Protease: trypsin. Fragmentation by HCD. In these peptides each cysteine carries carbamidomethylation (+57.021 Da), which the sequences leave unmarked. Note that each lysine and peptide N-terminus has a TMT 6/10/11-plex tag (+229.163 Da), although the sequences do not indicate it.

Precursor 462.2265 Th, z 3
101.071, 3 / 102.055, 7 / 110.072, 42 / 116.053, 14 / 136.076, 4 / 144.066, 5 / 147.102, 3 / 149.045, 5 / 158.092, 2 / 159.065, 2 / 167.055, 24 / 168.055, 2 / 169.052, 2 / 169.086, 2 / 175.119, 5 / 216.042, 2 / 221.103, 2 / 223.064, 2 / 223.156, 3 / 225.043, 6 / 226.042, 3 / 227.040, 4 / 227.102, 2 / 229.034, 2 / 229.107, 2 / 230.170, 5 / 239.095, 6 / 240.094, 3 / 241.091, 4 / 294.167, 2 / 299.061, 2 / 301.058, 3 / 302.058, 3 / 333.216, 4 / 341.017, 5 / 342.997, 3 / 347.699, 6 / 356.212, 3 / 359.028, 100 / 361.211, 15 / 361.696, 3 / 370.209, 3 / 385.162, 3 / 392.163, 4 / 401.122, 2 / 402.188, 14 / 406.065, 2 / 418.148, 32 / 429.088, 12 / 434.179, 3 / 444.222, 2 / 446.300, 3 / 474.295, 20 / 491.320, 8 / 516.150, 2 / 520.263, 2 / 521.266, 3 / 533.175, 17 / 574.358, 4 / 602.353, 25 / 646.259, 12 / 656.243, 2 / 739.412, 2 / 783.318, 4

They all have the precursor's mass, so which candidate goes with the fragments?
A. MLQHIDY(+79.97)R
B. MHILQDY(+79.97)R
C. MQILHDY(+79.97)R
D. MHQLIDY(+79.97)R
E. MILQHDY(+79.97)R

Candidate A: MLQHIDY(+79.97)R. Matched b and y ion counts: 11 for A, 4 for B, 7 for C, 7 for D and 5 for E.

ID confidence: near certain, 99%
What each peak is: H immonium at 110.07; y2 at 418.15; b3 at 602.35; b2 at 474.30; y3 at 533.18; b1 at 361.21; y4 at 646.26; y1 at 175.12; intact tag at 230.17; y5 at 783.32; y5++ at 392.16; a3 at 574.36; a1 at 333.22; Y immonium at 136.08; a2 at 446.30; b4-NH3++ at 361.70; b4++ at 370.21; Q immonium at 101.07; Y(ph) immonium at 216.04; y1-NH3 at 158.09; y2-NH3 at 401.12; b4 at 739.41; y3-NH3 at 516.15